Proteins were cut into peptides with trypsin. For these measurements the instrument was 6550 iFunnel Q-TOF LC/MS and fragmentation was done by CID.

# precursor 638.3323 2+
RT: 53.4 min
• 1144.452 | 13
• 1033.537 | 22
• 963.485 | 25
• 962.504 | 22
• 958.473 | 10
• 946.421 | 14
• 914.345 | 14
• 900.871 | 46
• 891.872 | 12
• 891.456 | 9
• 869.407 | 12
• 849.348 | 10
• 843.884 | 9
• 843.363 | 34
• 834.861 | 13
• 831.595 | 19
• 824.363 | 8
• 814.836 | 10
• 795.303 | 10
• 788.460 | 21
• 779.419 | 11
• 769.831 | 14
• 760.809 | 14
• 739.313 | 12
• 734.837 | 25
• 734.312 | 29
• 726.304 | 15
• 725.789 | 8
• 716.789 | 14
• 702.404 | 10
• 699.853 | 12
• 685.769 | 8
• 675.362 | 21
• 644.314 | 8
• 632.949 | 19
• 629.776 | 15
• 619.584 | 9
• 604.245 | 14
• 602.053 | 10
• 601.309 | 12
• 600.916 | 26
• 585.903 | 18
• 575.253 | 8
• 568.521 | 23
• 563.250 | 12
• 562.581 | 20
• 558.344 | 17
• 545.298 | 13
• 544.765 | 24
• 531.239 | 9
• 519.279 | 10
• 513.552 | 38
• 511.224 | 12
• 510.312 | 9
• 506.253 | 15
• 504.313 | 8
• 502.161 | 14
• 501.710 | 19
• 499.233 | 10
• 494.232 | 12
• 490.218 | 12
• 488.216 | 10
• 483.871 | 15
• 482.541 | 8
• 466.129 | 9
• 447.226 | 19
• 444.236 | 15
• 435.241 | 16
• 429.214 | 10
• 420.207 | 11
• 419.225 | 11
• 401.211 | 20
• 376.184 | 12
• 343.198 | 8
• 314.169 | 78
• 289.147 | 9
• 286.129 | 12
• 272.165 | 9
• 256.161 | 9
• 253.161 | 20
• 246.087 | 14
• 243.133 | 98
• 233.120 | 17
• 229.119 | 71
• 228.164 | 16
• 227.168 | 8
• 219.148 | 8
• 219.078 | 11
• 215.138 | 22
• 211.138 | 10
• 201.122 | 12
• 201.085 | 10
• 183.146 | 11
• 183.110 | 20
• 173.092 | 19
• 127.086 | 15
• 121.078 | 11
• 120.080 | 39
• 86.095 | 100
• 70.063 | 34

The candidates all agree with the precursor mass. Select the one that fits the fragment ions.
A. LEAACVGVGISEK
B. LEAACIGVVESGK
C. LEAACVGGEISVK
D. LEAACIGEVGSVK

Best fit: B

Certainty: 0.99
Ion assignments: 86.10 -> immonium L/I, 215.14 -> a(2), 243.13 -> b(2), 314.17 -> b(3), 420.21 -> y(4), 488.22 -> b(5), 519.28 -> y(5), 601.31 -> b(6), 675.36 -> y(7), 788.46 -> y(8), 891.46 -> y(9), 962.50 -> y(10), 1033.54 -> y(11)